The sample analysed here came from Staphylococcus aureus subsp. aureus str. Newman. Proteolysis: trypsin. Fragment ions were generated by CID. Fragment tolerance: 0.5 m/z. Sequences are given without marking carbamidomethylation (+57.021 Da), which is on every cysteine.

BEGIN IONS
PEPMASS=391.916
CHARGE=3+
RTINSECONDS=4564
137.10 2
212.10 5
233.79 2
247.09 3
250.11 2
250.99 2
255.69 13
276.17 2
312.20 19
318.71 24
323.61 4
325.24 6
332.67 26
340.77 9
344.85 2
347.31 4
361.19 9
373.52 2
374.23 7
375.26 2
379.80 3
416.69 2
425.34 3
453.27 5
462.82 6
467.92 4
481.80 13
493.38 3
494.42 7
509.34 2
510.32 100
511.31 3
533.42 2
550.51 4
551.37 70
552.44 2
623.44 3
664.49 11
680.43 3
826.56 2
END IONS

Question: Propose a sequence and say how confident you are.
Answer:
* K[+8.0142]LPFGIGQIGK[+8.0142], probability 99%

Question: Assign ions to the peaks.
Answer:
- y2, 212.10
- y5^2, 255.69
- b5^2, 276.17
- y6^2, 312.20
- y3, 325.24
- b6^2, 332.67
- y7^2, 340.77
- b3, 347.31
- b7^2, 361.19
- b8^2, 425.34
- y4, 453.27
- y9^2, 462.82
- b9^2, 481.80
- b4, 494.42
- y5 or b10^2, 510.32
- b5-18, 533.42
- b5, 551.37
- b5 iso1, 552.44
- y6, 623.44
- b6, 664.49
- y7, 680.43

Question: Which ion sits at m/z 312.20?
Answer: m/z 312.20: y6^2, the last 6 residues (IGQIGK), charge 2+.